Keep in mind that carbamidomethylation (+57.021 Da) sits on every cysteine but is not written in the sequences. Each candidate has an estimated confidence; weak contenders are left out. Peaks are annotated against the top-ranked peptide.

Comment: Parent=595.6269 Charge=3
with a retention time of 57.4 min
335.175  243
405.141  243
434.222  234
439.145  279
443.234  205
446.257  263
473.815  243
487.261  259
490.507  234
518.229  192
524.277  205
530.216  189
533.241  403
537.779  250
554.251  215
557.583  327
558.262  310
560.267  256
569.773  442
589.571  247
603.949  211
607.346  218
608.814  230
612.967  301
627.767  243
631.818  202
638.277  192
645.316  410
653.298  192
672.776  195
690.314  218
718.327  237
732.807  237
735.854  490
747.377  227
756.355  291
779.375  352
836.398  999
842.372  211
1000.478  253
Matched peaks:
836.398: y14(2+)
735.854: y12(2+)
645.316: y11-H2O(2+)
779.375: y13(2+)
756.355: y6
446.257: y4
560.267: y9-H2O(2+)
1000.478: y8
747.377: y13-CH4SO(2+)
690.314: b12-NH3(2+)
518.229: b5-NH3
Call: LNSYGLHPFYM[Oxidation]GLEK - probable
Formula: C83H121N19O23S; Calculated mass: 1783.8603 Da; Error: -0.8 ppm; Share of listed intensity explained: 35%; Bond coverage: 6 of 14; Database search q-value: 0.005

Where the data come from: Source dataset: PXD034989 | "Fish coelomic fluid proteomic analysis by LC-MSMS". The protein sample was treated with trypsin for digestion. What were the spectra measured on? timsTOF Pro.